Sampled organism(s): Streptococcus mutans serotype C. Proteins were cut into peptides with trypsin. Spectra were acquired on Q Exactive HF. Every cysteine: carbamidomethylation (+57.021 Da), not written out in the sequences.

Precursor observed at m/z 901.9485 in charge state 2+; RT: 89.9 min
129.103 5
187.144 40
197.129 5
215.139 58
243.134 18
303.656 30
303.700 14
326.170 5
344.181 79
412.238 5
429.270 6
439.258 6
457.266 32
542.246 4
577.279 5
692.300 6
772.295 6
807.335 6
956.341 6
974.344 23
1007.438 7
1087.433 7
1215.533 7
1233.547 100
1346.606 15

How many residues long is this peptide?
Length: 16 residues.

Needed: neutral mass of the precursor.
1801.882 Da, from (m/z − 1.00728) × 2.

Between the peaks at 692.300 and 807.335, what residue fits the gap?
Taking the difference yields 115.035, in agreement with aspartate (D), residue mass 115.027.

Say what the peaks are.
577.279 is y5, 692.300 is y6 +D, 807.335 is y7 +D, 1007.438 is y9 +SL, 1233.547 is y11 +PE, 215.139 is b2 +TL, 344.181 is b3 +E, 457.266 is b4 +I, 129.103 is y1-H2O, 1215.533 is y11-H2O, 197.129 is b2-H2O, 326.170 is b3-H2O, 439.258 is b4-H2O, 187.144 is a2, 429.270 is a4, 243.134 is internal LE, 542.246 is internal PESLD

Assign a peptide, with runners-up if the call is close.
TLEIIPESLDDDSDIK
Confidence: 99%